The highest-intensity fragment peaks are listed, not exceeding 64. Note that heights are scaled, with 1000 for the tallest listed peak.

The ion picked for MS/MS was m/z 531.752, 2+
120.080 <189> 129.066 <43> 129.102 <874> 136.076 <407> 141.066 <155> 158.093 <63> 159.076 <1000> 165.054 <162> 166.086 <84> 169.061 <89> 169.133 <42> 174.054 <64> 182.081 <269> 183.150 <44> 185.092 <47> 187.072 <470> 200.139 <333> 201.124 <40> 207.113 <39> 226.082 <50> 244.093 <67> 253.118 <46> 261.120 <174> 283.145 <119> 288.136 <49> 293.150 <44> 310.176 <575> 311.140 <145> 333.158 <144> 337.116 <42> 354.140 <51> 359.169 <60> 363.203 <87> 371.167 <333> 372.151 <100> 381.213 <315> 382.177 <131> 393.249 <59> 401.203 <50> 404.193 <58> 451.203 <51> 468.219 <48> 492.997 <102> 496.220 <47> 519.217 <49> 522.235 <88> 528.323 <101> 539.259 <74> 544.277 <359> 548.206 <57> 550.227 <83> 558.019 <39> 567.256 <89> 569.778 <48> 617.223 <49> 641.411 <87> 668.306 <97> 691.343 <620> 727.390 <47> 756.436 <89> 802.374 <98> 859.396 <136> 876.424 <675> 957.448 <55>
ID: DAGQFYAKY [high, 99%]
PTMs: none
Source protein: DnaJ homolog subfamily C member 1 (DNAJC1, Q96KC8)
Taxon: Homo sapiens
Observed mass: 1061.489 Da
Residues the ladder does not order: D1-A2
Matched peaks: 120.080 (imm(F)), 129.066 (internal AG), 136.076 (imm(Y)), 159.076 (a2), 169.061 (b2-H2O), 182.081 (y1), 187.072 (b2), 200.139 (internal AK), 226.082 (b3-H2O), 244.093 (b3), 283.145 (internal FY-CO), 293.150 (y2-NH3), 310.176 (y2), 311.140 (internal FY), 333.158 (internal GQF), 354.140 (b4-H2O), 363.203 (y3-H2O), 372.151 (b4), 381.213 (y3), 382.177 (internal FYA), 404.193 (internal AGQF), 496.220 (internal GQFY), 519.217 (b5), 544.277 (y4), 691.343 (y5), 802.374 (y6-NH3), 859.396 (y7-NH3), 876.424 (y7)

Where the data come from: This one is from Homo sapiens. Recorded for this sample: strain: C1R.B*35:01; material: B-lymphoblastoid cells; genotype: transfected with HLA-B*35:01; treatment: uninfected; extract: HLA class I peptides immunopurified with W6/32 antibody; fraction: pool 4. The peptides were not produced by a protease digestion step. The peptides were measured on Q Exactive.